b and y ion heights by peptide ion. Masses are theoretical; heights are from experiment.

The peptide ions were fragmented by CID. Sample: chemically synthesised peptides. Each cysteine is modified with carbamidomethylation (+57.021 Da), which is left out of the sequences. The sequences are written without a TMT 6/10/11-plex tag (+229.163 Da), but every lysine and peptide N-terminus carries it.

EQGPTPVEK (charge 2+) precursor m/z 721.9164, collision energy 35
701.440 / 100.0 <y4+>
1067.557 / 81.0 <b8+>
487.271 / 75.0 <b2+>
956.561 / 72.0 <y7+>
376.276 / 66.0 <y1+>
359.213 / 60.0 <b1+>
742.393 / 49.0 <b5+>
505.318 / 48.0 <y2+>
544.293 / 48.0 <b3+>
899.540 / 45.0 <y6+>
938.514 / 31.0 <b7+>
1084.620 / 20.0 <y8+>
351.223 / 7.0 <y4++>
802.487 / 7.0 <y5+>
604.387 / 6.0 <y3+>
641.346 / 5.0 <b4+>
401.747 / 4.0 <y5++>
542.814 / 3.0 <y8++>
839.446 / 3.0 <b6+>
450.274 / 2.0 <y6++>

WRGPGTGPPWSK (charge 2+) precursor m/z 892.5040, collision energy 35
843.493 / 100.0 <y5+>
1212.657 / 96.5 <y10+>
463.308 / 68.2 <y2+>
572.351 / 50.6 <b2+>
941.515 / 49.4 <b7+>
900.514 / 40.0 <y6+>
884.494 / 37.6 <b6+>
376.276 / 35.3 <y1+>
746.440 / 35.3 <y4+>
519.788 / 34.1 <b8++>
1155.636 / 31.8 <y9+>
1321.700 / 28.2 <b10+>
1001.562 / 23.5 <y7+>
1408.732 / 23.5 <b11+>
684.883 / 21.2 <y11++>
783.446 / 20.0 <b5+>
416.250 / 18.8 <b1+>
629.372 / 17.7 <b3+>
649.387 / 17.7 <y3+>
704.870 / 16.5 <b11++>
1058.583 / 15.3 <y8+>
471.261 / 12.9 <b7++>
1368.759 / 12.9 <y11+>
661.354 / 10.6 <b10++>
1038.568 / 8.2 <b8+>
529.795 / 7.1 <y8++>
568.314 / 7.1 <b9++>
606.832 / 5.9 <y10++>
726.425 / 3.5 <b4+>
1135.621 / 3.5 <b9+>
578.322 / 2.4 <y9++>
442.751 / 1.2 <b6++>

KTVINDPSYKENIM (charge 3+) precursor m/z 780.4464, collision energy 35
565.353 / 100.0 <b6++>
1210.634 / 37.0 <y8+>
394.276 / 8.0 <b3++>
450.818 / 8.0 <b4++>
1129.698 / 8.0 <b6+>
557.294 / 6.0 <y7++>
605.821 / 5.0 <y8++>
344.742 / 4.0 <b2++>
738.927 / 4.0 <b9++>
863.486 / 4.0 <y5+>
507.839 / 3.0 <b5++>
657.395 / 3.0 <b8++>
688.476 / 3.0 <b2+>
900.628 / 3.0 <b4+>
917.556 / 3.0 <b10++>
1014.671 / 3.0 <b5+>
1026.549 / 3.0 <y6+>
1039.099 / 3.0 <b12++>
587.428 / 2.0 <b1+>
787.544 / 2.0 <b3+>
982.077 / 2.0 <b11++>
1113.581 / 2.0 <y7+>
1439.704 / 2.0 <y10+>
294.218 / 1.0 <b1++>
613.879 / 1.0 <b7++>
1095.641 / 1.0 <b13++>
1325.661 / 1.0 <y9+>